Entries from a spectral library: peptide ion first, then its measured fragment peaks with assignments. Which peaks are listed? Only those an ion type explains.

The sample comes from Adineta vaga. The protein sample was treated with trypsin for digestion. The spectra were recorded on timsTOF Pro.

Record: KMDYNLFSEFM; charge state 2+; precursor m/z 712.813
297.13	34	y2
393.14	8	int. DYN
491.23	7	b8-H2O²⁺
500.24	14	b8²⁺
506.22	15	int. DYNL
513.20	5	y4
538.23	16	b4
635.25	14	b5-NH3
652.28	34	b5
737.37	20	a6
748.34	22	b6-NH3
765.36	100	b6
870.37	9	y7-NH3
884.43	10	a7
895.40	14	b7-NH3
912.43	57	b7
981.45	38	b8-H2O
999.46	27	b8
1100.51	6	a9
1110.48	10	b9-H2O
1111.47	6	b9-NH3
1128.50	81	b9
1275.59	6	b10
Confidence: firm